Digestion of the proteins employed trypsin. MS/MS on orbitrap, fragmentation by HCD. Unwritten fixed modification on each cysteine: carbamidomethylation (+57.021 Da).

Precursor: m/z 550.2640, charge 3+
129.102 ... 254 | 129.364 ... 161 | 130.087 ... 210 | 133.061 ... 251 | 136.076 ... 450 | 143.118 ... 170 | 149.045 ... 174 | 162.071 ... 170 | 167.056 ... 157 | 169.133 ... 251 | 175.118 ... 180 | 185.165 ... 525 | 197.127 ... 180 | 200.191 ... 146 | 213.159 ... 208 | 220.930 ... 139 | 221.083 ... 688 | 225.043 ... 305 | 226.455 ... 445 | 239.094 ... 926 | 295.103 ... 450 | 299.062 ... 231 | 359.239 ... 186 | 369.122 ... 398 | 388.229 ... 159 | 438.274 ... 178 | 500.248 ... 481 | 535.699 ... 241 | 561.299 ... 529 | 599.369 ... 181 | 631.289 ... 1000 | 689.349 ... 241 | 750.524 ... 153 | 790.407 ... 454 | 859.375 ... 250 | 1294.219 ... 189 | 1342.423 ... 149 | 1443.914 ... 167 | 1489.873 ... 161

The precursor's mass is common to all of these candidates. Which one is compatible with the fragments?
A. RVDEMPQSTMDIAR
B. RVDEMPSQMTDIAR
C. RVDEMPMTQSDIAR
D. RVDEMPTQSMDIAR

C
Match counts for b and y ions: 4 for A, 4 for B, 8 for C and 4 for D.

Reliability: 0.99
Interpreted peaks: 631.289 (b5), 561.299 (y5), 500.248 (b4), 790.407 (y7), 859.375 (b7), 689.349 (y6), 359.239 (y3), 175.118 (y1)